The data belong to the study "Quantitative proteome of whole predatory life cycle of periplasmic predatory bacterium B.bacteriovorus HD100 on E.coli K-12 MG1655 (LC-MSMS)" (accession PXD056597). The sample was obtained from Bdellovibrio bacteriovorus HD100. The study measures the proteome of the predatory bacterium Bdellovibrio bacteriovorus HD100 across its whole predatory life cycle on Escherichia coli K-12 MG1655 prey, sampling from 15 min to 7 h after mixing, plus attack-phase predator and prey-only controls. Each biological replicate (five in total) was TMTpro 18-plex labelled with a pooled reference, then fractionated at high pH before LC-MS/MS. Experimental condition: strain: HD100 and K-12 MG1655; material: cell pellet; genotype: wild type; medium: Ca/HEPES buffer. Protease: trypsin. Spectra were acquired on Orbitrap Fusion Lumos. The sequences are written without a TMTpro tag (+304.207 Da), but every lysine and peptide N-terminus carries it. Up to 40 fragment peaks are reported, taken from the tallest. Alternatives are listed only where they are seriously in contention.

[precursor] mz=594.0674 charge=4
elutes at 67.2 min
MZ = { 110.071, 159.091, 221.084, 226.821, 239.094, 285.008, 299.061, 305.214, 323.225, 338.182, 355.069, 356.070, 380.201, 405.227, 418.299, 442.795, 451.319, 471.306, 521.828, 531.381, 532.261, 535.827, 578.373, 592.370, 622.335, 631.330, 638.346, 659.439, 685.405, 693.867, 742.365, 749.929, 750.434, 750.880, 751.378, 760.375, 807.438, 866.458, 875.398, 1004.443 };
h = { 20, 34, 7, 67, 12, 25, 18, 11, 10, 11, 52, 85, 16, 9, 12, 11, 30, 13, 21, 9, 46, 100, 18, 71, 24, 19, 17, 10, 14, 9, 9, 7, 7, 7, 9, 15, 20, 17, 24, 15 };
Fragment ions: 338.182 is y2 +YR, 532.261 is y4 +GH, 631.330 is y5 +V, 760.375 is y6 +E, 875.398 is y7 +D, 1004.443 is y8 +E, 442.795 is b2^2+ +FK, 471.306 is b3^2+ +G, 535.827 is b4^2+ +E, 592.370 is b5^2+ +I, 685.405 is b6^2+ +W, 749.929 is b7^2+ +E, 807.438 is b8^2+ +D, 742.365 is y6-H2O, 110.071 is Imm-H, 159.091 is Imm-W, 305.214 is intact tag, 750.434 is b7^2+ 13C
Interpretation: FKGEIWEDEVGHYR, near certain
Mods: only the fixed ones
Formula: C97[13C]14H163N23[15N]4O30
Precursor error: -0.2 ppm
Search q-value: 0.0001
Source protein: Tetratricopeptide repeat protein (Bd1474, Q6MMZ5)
Protein's organism: Bdellovibrio bacteriovorus
Order not fixed by the main ion series: F1-K2, G11-H12, Y13-R14